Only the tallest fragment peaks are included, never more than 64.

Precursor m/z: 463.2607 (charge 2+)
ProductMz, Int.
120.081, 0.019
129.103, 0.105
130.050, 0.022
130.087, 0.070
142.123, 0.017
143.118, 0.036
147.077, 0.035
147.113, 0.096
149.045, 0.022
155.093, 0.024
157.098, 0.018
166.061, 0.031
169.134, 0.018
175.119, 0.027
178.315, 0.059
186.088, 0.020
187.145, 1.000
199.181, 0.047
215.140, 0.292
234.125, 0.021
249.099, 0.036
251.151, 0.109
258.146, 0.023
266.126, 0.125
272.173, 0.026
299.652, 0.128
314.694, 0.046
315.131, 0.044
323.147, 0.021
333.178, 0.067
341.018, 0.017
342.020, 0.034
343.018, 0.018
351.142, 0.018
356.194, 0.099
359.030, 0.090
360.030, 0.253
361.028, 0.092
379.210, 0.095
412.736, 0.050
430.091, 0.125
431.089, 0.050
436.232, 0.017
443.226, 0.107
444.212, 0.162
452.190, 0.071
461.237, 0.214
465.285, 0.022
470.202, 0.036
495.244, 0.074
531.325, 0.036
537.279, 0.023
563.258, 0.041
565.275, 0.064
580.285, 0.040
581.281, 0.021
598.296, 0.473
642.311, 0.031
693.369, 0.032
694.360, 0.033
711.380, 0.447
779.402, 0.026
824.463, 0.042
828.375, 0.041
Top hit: TLIHQGEK
Probability correct: 0.99
Lower-ranked matches: none close
PTMs: none
Chemical formula: C40H68N12O13
Theoretical neutral mass: 924.5029 Da
Cleavages seen: 6 of 7
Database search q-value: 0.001
Neutral mass: 924.507 Da
Cleavage: one end was not made by the enzyme
Residues the ladder does not order: G6-E7
Assignments:
187.15: a2
598.30: y5
711.38: y6
215.14: b2
461.24: y4
444.21: y4-NH3
299.65: y5++
266.13: internal HQ
251.15: internal IH
443.23: y4-H2O
129.10: y1-H2O
356.19: y6++
147.11: y1
379.21: internal IHQ
452.19: internal HQGE
130.09: y1-NH3
333.18: y3
412.74: y7++
315.13: internal QGE
824.46: y7
580.29: y5-H2O
694.36: y6-NH3
693.37: y6-H2O
779.40: b7
258.15: y2-H2O
465.29: b4
323.15: internal HQG
186.09: internal QG
436.23: internal IHQG

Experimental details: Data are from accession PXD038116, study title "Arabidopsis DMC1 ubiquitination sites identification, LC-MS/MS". Recorded for this sample: organism: Arabidopsis thaliana; material: recombinant DMC1 protein purified from Escherichia coli; treatment: in vitro ubiquitination assay. The digestion used trypsin. The instrument was Orbitrap Fusion Lumos.